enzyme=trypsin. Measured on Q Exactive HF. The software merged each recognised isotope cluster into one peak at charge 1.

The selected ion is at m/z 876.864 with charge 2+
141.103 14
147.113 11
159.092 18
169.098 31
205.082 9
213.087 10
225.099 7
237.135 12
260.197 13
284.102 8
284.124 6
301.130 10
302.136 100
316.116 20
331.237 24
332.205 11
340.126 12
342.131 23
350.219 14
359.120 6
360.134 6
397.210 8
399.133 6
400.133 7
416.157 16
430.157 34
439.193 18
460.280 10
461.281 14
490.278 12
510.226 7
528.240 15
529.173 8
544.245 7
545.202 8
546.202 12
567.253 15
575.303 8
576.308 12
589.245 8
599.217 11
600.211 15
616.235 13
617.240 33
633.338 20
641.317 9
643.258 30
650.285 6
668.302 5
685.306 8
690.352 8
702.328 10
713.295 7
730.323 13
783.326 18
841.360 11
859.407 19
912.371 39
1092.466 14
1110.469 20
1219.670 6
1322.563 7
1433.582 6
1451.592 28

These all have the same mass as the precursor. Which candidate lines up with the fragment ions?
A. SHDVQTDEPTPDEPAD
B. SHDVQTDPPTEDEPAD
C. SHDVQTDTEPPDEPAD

Choose A, SHDVQTDEPTPDEPAD. Matched b and y ions by option: 15 for A, 11 for B and 13 for C.

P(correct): 0.99
What each peak is:
302.136	y(3)+
912.371	b(8)+
643.258	y(6)+
1451.592	b(13)+
342.131	internal DEP
1110.469	b(10)+
783.326	b(7)+
439.193	b(4)+
567.253	b(5)+
1092.466	b(10)-H2O+
340.126	b(3)+
546.202	y(5)+
841.360	y(8)+
205.082	y(2)+
225.099	b(2)+
1322.563	b(12)+
284.124	y(3)-H2O+
1433.582	b(13)-H2O+
650.285	b(6)-H2O+
668.302	b(6)+